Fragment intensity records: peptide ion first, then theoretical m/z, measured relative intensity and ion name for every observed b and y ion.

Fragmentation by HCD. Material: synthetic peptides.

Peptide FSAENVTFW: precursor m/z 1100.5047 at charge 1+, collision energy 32
205.097, 36.0 y1
235.108, 24.0 b2
306.145, 16.0 b3
352.166, 40.0 y2
435.187, 75.0 b4
549.230, 73.0 b5
648.299, 100.0 b6
749.346, 36.0 b7
896.415, 21.0 b8

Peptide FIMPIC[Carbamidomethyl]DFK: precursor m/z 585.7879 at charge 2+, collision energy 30
147.113, 6.0 y1
261.160, 64.0 b2
294.181, 13.0 y2
390.191, 14.0 y6^2
392.200, 2.0 b3
409.208, 3.0 y3
455.712, 12.0 y7^2
569.239, 16.0 y4
682.323, 7.0 y5
779.376, 100.0 y6
910.416, 76.0 y7
1023.500, 4.0 y8

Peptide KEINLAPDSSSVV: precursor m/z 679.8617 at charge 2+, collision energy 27
118.086, 7.0 y1
217.155, 30.0 y2
258.145, 2.0 b2
304.187, 3.0 y3
335.200, 2.0 b6^2
371.229, 8.0 b3
383.727, 1.0 b7^2
441.240, 3.0 b8^2
478.251, 1.0 y5
484.756, 26.0 b9^2
485.272, 10.0 b4
528.272, 3.0 b10^2
571.788, 6.0 b11^2
598.356, 35.0 b5
621.322, 3.0 b12^2
669.393, 100.0 b6
690.330, 47.0 y7
761.368, 14.0 y8
766.446, 2.0 b7
881.473, 10.0 b8
968.505, 7.0 b9
1055.537, 8.0 b10
1142.569, 39.0 b11
1241.637, 6.0 b12